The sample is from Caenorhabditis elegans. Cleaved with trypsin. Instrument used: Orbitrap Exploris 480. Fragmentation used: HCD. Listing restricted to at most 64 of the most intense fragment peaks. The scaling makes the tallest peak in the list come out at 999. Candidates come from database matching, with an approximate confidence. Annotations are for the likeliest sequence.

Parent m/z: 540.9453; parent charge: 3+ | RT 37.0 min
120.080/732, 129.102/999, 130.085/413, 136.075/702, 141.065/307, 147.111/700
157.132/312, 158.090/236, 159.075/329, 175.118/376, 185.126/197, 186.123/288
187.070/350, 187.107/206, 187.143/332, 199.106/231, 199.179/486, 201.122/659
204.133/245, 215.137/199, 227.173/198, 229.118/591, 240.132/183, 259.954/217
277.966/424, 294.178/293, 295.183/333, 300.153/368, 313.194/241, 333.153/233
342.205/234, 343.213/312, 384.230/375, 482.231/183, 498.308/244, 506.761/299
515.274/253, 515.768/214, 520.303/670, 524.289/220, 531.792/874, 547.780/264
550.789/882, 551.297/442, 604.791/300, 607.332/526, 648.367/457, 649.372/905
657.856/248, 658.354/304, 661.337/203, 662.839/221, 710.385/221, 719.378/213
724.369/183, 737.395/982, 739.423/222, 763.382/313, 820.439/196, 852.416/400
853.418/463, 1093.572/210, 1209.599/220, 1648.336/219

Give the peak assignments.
[(147.111, "y1 +K"), (737.395, "y6"), (852.416, "y7 +D"), (1093.572, "y9 +LQ"), (604.791, "y10++ +D"), (661.337, "y11++ +I"), (187.070, "b2 +AD"), (300.153, "b3 +I"), (129.102, "y1-H2O"), (130.085, "y1-NH3"), (719.378, "y6-H2O"), (482.231, "y8-NH3++"), (159.075, "a2")]

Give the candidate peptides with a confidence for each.
ADIIDLQDPNHLEK [high, 99%]

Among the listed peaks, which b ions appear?
b2 and b3.